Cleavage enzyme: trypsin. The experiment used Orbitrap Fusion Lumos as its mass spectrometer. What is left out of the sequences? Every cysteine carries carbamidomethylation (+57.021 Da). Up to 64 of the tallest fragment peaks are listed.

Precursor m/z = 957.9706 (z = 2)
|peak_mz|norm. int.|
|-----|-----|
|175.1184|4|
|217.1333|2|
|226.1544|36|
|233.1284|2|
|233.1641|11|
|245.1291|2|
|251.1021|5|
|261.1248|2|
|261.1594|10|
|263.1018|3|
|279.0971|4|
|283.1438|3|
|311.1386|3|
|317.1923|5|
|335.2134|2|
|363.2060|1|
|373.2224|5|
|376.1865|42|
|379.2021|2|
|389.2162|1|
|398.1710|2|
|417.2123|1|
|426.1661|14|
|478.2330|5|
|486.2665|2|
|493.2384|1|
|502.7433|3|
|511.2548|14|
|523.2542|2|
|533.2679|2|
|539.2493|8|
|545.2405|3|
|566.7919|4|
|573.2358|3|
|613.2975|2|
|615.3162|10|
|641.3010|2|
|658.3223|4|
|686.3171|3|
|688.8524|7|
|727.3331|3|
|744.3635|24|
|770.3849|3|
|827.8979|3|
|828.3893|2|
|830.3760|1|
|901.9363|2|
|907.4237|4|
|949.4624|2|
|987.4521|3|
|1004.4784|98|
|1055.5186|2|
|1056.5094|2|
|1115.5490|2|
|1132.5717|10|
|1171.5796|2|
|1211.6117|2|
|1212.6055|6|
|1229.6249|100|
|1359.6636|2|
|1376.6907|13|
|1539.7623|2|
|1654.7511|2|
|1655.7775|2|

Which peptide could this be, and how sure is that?
LFDYFPKPYPNSEAAR
Match confidence: secure

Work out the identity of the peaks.
| m/z | ion |
|---|---|
| 175.1184 | y1 |
| 217.1333 | internal-FP-CO |
| 226.1544 | internal-PK |
| 233.1284 | internal-PY-CO |
| 233.1641 | a2 |
| 245.1291 | internal-FP |
| 251.1021 | internal-DY-CO |
| 261.1248 | internal-PY |
| 261.1594 | b2 |
| 263.1018 | internal-FD |
| 279.0971 | internal-DY |
| 283.1438 | internal-YF-CO |
| 311.1386 | internal-YF |
| 317.1923 | y3 |
| 373.2224 | internal-FPK |
| 376.1865 | b3 |
| 389.2162 | internal-KPY |
| 426.1661 | internal-FDY |
| 502.7433 | y9++ |
| 511.2548 | a4 |
| 533.2679 | y5 |
| 539.2493 | b4 |
| 566.7919 | y10++ |
| 573.2358 | internal-FDYF |
| 615.3162 | y11++ |
| 658.3223 | a5 |
| 686.3171 | b5 |
| 688.8524 | y12++ |
| 727.3331 | y7-NH3 |
| 744.3635 | y7 |
| 770.3849 | y13++ |
| 827.8979 | y14++ |
| 907.4237 | y8 |
| 949.4624 | precursor-NH3++ |
| 987.4521 | y9-NH3 |
| 1004.4784 | y9 |
| 1115.5490 | y10-NH3 |
| 1132.5717 | y10 |
| 1171.5796 | b9 |
| 1211.6117 | y11-H2O |
| 1212.6055 | y11-NH3 |
| 1229.6249 | y11 |
| 1359.6636 | y12-NH3 |
| 1376.6907 | y12 |
| 1539.7623 | y13 |

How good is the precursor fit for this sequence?
The error is -2.4 ppm relative to the theoretical m/z of 957.9729.

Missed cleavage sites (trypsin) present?
No, none.

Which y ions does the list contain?
y1, y3, y5, y7, y8, y9, y10, y11, y12, y13 and y14.

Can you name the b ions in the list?
b2, b3, b4, b5 and b9.